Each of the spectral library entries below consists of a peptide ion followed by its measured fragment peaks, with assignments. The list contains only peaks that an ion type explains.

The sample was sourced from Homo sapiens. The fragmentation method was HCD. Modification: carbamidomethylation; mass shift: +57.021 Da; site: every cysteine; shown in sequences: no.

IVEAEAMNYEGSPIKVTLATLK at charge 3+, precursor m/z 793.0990
mz 102.056 intensity 7 imm E
mz 104.054 intensity 2 imm M
mz 129.103 intensity 23 y1-H2O
mz 130.087 intensity 4 y1-NH3
mz 136.076 intensity 10 imm Y
mz 147.113 intensity 11 y1
mz 155.082 intensity 4 internal-AT-H2O
mz 173.093 intensity 5 internal-AT
mz 183.077 intensity 8 internal-EA-H2O
mz 185.165 intensity 100 a2
mz 201.087 intensity 16 internal-EA
mz 201.124 intensity 7 internal-VT
mz 213.160 intensity 58 b2
mz 229.119 intensity 8 internal-VE
mz 242.186 intensity 2 y2-H2O
mz 246.091 intensity 2 internal-MN
mz 260.197 intensity 6 y2
mz 272.124 intensity 4 internal-AEA
mz 278.114 intensity 2 internal-NY
mz 300.156 intensity 5 internal-VEA
mz 312.119 intensity 7 internal-EAE-H2O
mz 330.130 intensity 5 internal-EAE
mz 342.203 intensity 16 b3
mz 361.245 intensity 6 y3
mz 401.168 intensity 4 internal-EAEA
mz 403.166 intensity 2 internal-AEAM
mz 413.240 intensity 7 b4
mz 429.202 intensity 2 internal-VEAE
mz 432.283 intensity 4 y4
mz 542.279 intensity 3 b5
mz 614.389 intensity 4 y12^2
mz 646.414 intensity 5 y6
mz 678.906 intensity 5 y13^2
mz 745.483 intensity 2 y7
mz 760.437 intensity 5 y14^2
mz 760.942 intensity 6 y14^2 iso1
mz 817.463 intensity 14 y15^2
mz 817.963 intensity 17 y15^2 iso1
mz 874.463 intensity 2 y16-NH3^2
mz 882.981 intensity 19 y16^2
mz 918.503 intensity 23 y17^2
mz 983.024 intensity 15 y18^2
mz 1018.543 intensity 22 y19^2
mz 1074.049 intensity 6 y20-H2O^2
mz 1074.559 intensity 10 y20-NH3^2
mz 1083.064 intensity 50 y20^2
mz 1356.822 intensity 9 y13
mz 1519.875 intensity 3 y14
mz 1633.904 intensity 2 y15
Probability correct: 99%